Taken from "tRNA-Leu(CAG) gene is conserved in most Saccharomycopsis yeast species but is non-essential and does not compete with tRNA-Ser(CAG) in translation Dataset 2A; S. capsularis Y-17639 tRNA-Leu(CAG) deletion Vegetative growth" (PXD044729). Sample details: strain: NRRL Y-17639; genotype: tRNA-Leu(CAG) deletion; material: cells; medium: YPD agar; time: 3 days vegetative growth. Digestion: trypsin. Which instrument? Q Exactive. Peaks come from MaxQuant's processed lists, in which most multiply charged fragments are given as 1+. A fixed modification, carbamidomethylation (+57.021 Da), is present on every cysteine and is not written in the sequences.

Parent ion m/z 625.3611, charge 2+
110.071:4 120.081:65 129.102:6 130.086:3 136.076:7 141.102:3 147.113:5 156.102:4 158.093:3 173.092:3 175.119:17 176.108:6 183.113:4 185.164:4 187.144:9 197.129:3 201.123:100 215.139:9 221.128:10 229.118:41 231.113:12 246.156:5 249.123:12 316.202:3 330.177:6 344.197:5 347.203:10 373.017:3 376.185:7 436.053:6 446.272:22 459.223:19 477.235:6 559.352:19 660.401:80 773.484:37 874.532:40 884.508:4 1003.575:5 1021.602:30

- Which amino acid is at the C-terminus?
  That is arginine (R).

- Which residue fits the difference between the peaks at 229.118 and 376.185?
  Difference 147.067, in line with phenylalanine (F) (residue mass 147.068).

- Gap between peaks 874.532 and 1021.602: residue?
  The match is phenylalanine (F): gap 147.070, residue mass 147.068.

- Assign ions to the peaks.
  120.08 [imm(F)], 158.09 [y1-NH3], 173.09 [int(TA)], 175.12 [y1], 187.14 [int(TI-CO)], 197.13 [int(TI-H2O)], 201.12 [a2], 215.14 [int(TI)], 221.13 [int(FT-CO)], 229.12 [b2], 231.11 [int(FT-H2O)], 246.16 [y2], 249.12 [int(FT)], 330.18 [y3-NH3], 347.20 [y3], 376.19 [b3], 446.27 [y4], 459.22 [b4-H2O], 477.24 [b4], 559.35 [y5], 660.40 [y6], 773.48 [y7], 874.53 [y8], 1021.60 [y9]

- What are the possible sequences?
  DIFTITLVTAR
Probability correct: 99%
Alternative assignments: n/a

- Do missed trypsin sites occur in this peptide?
  No missed cleavages.